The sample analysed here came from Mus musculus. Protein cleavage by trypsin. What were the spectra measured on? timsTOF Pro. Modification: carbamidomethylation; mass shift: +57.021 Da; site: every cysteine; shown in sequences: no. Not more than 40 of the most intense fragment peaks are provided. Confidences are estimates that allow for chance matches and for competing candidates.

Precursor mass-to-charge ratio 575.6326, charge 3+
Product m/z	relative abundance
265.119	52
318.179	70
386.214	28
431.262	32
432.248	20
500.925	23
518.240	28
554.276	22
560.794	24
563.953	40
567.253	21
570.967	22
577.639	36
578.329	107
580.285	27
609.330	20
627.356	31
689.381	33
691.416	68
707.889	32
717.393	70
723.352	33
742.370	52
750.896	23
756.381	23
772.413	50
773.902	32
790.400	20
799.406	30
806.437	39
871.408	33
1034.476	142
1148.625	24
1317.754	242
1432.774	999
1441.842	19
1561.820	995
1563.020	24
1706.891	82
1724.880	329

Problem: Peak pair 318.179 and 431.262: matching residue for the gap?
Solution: Measured gap 113.083 versus residue mass 113.084: a match to leucine or isoleucine (L/I).

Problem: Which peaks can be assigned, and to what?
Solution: 1432.77 (y12), 1561.82 (y13), 1724.88 (precursor), 1317.75 (y11), 1034.48 (b8), 578.33 (y5), 318.18 (y3), 691.42 (y6), 265.12 (a2), 806.44 (y7), 431.26 (y4), 707.89 (y12-H2O++), 790.40 (b6)

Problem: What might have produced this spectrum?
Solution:
  YEDLRLEDLFIGNK: 0.99

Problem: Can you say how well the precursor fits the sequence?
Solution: Referenced to the computed m/z of 575.6333, the error is -1.2 ppm.

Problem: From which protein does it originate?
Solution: Nucleoside diphosphate kinase homolog 7 (Nme7, Q9QXL8), residues 71 to 84.

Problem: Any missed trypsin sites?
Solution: 1, on the C-terminal side of R5.

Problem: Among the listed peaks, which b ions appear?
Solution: b6 and b8.